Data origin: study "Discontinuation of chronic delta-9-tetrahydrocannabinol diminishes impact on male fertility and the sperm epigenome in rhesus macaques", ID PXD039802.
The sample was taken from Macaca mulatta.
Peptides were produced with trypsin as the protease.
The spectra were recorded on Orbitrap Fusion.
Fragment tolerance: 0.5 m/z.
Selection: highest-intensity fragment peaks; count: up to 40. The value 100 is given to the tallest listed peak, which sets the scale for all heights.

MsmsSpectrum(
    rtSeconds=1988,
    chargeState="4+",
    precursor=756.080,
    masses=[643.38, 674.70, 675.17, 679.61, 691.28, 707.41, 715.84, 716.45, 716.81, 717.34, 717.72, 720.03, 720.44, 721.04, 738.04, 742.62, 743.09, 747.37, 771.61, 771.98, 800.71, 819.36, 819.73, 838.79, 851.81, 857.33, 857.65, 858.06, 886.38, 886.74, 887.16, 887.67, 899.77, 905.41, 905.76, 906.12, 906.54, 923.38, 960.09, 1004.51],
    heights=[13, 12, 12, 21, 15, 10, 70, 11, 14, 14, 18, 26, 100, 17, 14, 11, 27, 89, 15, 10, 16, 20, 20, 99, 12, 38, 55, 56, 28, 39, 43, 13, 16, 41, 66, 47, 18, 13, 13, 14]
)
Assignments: 857.33 (y9), 1004.51 (y23 2+)
Likeliest peptide: [TMTpro]-GSYGSGGGSYGSGGGGGGHGSYGSGSSSGGYR
How sure: uncertain, 60%
Also possible: n/a
Measured neutral mass: 3020.291 Da